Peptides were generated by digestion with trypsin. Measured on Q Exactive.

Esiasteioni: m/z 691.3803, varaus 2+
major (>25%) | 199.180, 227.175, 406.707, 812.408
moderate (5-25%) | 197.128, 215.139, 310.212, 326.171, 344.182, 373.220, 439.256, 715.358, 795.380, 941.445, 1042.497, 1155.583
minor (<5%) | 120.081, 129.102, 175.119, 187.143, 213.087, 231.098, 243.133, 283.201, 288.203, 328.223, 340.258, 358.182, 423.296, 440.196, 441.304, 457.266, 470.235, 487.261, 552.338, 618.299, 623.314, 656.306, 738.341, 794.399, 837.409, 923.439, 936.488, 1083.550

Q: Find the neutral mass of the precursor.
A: By the relation M = (m/z − 1.00728) × 2, M is 1380.746 Da.

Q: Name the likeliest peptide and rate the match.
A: ILLTEPPMNPTR, probability 99%

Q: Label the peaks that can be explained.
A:
812.41,y7
227.18,b2
199.18,a2
406.71,y7(2+)
1042.50,y9
1155.58,y10
715.36,y6
215.14,int(LT)
326.17,int(LTE-H2O)
941.45,y8
197.13,int(LT-H2O)
795.38,y7-NH3
344.18,int(LTE)
310.21,int(LLT-H2O)
373.22,y3
231.10,int(TE)
457.27,int(LLTE)
340.26,b3
175.12,y1
358.18,y6(2+)
423.30,b4-H2O
328.22,int(LLT)
923.44,y8-H2O
187.14,int(LT-CO)
213.09,int(TE-H2O)
441.30,b4
470.24,y4-NH3
794.40,y7-H2O
487.26,y4
440.20,int(PPMN)
552.34,b5-H2O
618.30,y5

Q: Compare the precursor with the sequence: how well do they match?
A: Compared with the calculated m/z (691.3790), the error amounts to +1.8 ppm.

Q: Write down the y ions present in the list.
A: y1, y3, y4, y5, y6, y7, y8, y9 and y10.

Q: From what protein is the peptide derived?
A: Actin-related protein 2 (DPMN_071390, A0A9D3Z2V3), residues 107 to 118.

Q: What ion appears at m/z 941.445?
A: m/z 941.445 is labelled y8, which refers to the last 8 residues (EPPMNPTR), charge 1+.